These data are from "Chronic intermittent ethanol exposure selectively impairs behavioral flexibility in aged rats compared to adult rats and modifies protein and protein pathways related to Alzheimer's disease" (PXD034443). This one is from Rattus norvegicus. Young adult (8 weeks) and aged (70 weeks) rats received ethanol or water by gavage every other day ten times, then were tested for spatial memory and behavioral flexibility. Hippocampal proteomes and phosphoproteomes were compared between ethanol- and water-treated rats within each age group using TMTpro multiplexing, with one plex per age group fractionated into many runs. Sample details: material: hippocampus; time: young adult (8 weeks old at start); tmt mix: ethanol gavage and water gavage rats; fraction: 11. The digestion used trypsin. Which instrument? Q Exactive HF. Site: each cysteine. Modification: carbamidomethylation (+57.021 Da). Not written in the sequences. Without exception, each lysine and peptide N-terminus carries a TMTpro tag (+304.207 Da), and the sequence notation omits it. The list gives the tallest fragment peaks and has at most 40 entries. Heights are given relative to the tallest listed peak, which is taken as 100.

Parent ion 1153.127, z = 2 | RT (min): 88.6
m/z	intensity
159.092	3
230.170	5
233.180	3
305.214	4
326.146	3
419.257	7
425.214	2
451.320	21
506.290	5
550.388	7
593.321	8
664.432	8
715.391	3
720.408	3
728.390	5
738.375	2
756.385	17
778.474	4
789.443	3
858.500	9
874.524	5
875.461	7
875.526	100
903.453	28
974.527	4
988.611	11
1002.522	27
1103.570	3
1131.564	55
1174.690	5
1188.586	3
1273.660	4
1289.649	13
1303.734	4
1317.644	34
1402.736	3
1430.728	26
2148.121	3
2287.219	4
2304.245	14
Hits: {"NSSYFVEWIPNNVK": "very high, 99%"}
Modified residues: only the fixed ones | Formula: C95[13C]14H163N21[15N]4O29 | Explained intensity: 90% | Cleavages seen: 13 of 13 | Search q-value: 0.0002 | Observed mass: 2304.239 Da | Order taken from the database: none
What each peak is:
159.092	3	imm. W
230.170	5	n/a
233.180	3	n/a
305.214	4	cleaved tag
326.146	3	internal PNN
419.257	7	b(1)
425.214	2	internal PNNV
451.320	21	y(1)
506.290	5	b(2)
550.388	7	y(2)
593.321	8	b(3)
664.432	8	y(3)
715.391	3	n/a
720.408	3	n/a
728.390	5	a(4)
738.375	2	b(4)-18
756.385	17	b(4)
778.474	4	y(4)
789.443	3	n/a
858.500	9	y(5)-17
874.524	5	n/a
875.461	7	a(5)
875.526	100	y(5)
903.453	28	b(5)
974.527	4	a(6)
988.611	11	y(6)
1002.522	27	b(6)
1103.570	3	a(7)
1131.564	55	b(7)
1174.690	5	y(7)
1188.586	3	n/a
1273.660	4	n/a
1289.649	13	a(8)
1303.734	4	y(8)
1317.644	34	b(8)
1402.736	3	a(9)
1430.728	26	b(9)
2148.121	3	n/a
2287.219	4	n/a
2304.245	14	n/a